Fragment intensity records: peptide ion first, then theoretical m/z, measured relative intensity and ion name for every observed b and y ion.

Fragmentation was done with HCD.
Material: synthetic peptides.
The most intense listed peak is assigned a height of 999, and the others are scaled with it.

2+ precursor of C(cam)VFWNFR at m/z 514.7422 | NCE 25
175.1190|20 = y1, 260.1064|330 = b2, 322.1874|20 = y2, 385.1927|70 = y5²⁺, 407.1747|80 = b3,
436.2303|110 = y3, 622.3096|260 = y4, 769.3780|999 = y5, 868.4464|50 = y6

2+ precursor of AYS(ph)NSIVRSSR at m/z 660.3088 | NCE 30
175.1190|300 = y1, 235.1077|90 = b2, 262.1510|80 = y2, 349.1830|230 = y3, 359.2219|50 = y6²⁺,
402.7379|280 = y7²⁺, 459.7594|999 = y8²⁺, 505.2841|80 = y4, 543.2586|270 = y9²⁺, 604.3525|60 = y5,
804.4686|70 = y7

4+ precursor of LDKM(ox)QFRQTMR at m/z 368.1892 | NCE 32
175.1190|780 = y1, 306.1594|187 = y2, 346.1870|156 = y5²⁺, 407.2071|156 = y3, 414.5462|156 = y9³⁺,
419.7213|406 = y6²⁺, 452.8885|156 = y10³⁺, 483.7505|999 = y7²⁺, 535.2657|219 = y4, 557.2682|718 = y8²⁺

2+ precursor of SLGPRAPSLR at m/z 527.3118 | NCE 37
175.1190|999 = y1, 201.1234|340 = b2, 258.1448|90 = b3, 288.2030|20 = y2, 340.1979|20 = b7²⁺,
375.2350|20 = y3, 398.7430|100 = y7²⁺, 427.2538|110 = y8²⁺, 472.2878|440 = y4, 483.7958|30 = y9²⁺,
511.2987|80 = b5, 543.3250|420 = y5, 582.3358|90 = b6, 679.3886|70 = b7, 766.4206|280 = b8,
879.5047|240 = b9

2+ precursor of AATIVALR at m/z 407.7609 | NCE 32
143.0815|150 = b2, 175.1190|190 = y1, 244.1292|110 = b3, 288.2030|50 = y2, 359.2401|290 = y3,
458.3085|999 = y4, 571.3926|310 = y5, 672.4403|330 = y6, 743.4774|30 = y7

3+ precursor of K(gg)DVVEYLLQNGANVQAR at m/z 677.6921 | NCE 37
175.1190|230 = y1, 246.1561|130 = y2, 358.1721|160 = b2, 374.2146|250 = y3, 424.7111|20 = b6²⁺,
457.2405|230 = b3, 473.2831|180 = y4, 479.2467|10 = y9²⁺, 481.2531|10 = b7²⁺, 556.3090|160 = b4,
587.3260|390 = y5, 658.3631|250 = y6, 685.3515|400 = b5, 715.3846|809 = y7, 829.4275|999 = y8,
848.4149|619 = b6, 957.4861|579 = y9, 961.4989|370 = b7, 1070.5702|180 = y10, 1074.5830|60 = b8,
1183.6542|20 = y11

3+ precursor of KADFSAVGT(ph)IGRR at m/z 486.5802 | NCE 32
175.1190|827 = y1, 194.6244|379 = y3²⁺, 200.1394|276 = b2, 251.1664|999 = y4²⁺, 315.1663|344 = b3,
388.2415|344 = y3, 419.7184|103 = y7²⁺, 455.2369|103 = y8²⁺, 498.7530|138 = y9²⁺, 501.3256|138 = y4,
549.2667|103 = b5, 620.3038|482 = b6, 629.8006|207 = y11²⁺, 665.3192|413 = y12²⁺, 719.3723|138 = b7,
739.3611|172 = y6

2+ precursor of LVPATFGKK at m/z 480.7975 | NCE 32
147.1128|60 = y1, 213.1598|140 = b2, 275.2078|20 = y2, 332.2292|50 = y3, 374.7213|999 = y7²⁺,
424.2554|10 = y8²⁺, 479.2976|50 = y4, 580.3453|180 = y5, 651.3824|150 = y6, 748.4352|579 = y7

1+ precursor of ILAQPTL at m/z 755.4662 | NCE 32
227.1754|669 = b2, 233.1496|210 = y2, 298.2125|250 = b3, 330.2024|999 = y3, 426.2711|130 = b4,
458.2609|50 = y4, 523.3239|30 = b5

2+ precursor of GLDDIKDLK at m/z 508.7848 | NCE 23
147.1128|100 = y1, 171.1128|120 = b2, 260.1969|979 = y2, 286.1397|60 = b3, 375.2238|30 = y3,
401.1667|70 = b4, 423.7320|160 = y7²⁺, 480.2740|40 = y8²⁺, 503.3188|90 = y4, 514.2507|60 = b5,
616.4028|80 = y5, 731.4298|100 = y6, 757.3727|999 = b7, 846.4567|390 = y7, 870.4567|90 = b8

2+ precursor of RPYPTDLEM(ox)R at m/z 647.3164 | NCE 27
322.1544|30 = y2, 564.2810|40 = y4, 615.3250|999 = b5, 730.3519|60 = b6, 972.4785|40 = b8,
1137.5245|10 = y9